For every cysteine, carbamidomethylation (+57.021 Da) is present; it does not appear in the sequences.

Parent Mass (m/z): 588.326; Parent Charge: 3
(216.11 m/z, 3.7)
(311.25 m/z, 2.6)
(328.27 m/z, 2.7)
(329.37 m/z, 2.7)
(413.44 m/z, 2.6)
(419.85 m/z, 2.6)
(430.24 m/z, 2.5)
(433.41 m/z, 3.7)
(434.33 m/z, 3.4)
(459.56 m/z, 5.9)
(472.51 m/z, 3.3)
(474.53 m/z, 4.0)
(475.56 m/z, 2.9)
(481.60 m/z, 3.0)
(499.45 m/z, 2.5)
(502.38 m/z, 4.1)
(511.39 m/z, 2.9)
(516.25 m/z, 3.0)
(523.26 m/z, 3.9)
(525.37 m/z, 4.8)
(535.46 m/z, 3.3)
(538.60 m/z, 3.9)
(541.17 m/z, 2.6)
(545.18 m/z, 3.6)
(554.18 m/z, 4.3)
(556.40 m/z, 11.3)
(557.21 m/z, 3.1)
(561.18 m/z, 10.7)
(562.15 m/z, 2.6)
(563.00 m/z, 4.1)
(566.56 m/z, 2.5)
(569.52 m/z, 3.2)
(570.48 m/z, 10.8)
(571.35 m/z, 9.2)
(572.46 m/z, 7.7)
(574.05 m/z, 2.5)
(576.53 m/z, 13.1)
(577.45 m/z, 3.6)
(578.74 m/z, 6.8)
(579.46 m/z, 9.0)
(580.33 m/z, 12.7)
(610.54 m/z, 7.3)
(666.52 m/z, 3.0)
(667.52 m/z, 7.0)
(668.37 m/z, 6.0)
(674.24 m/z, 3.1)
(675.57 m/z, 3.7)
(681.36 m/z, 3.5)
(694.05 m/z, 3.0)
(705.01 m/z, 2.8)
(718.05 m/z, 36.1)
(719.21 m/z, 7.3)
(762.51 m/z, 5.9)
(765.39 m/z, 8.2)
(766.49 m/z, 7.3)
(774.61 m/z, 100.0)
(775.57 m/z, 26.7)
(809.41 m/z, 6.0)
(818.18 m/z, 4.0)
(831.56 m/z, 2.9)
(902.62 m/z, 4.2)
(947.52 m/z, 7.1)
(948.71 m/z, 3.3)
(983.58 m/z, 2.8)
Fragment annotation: b2 = 216.11, b4 = 430.24, y4 = 433.41, y10(2+) = 525.37, y11(2+) or y5 = 561.18, y12(2+) = 610.54, y13(2+) = 667.52, y6 = 675.57, y14(2+) = 718.05, y7 = 762.51, y15-H2O(2+) or b15-NH3(2+) = 765.39, y15(2+) = 774.61, b9 = 902.62
Top candidate: SKLTNVATSVSNKSQAK, very strong
Modifications: none
Elemental formula: C73H131N23O27
Calculated mass: 1761.9585 Da
Explained intensity: 43%
Bond coverage: 9 of 16
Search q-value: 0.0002
Observed mass: 1761.956 Da

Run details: Biological source: Rattus norvegicus. Experimental condition: strain: Brown Norway; material: retina. The peptides come from proteins digested with trypsin. The peptides were measured on LTQ Orbitrap Velos. Expect fragment mass errors of up to 0.5 m/z.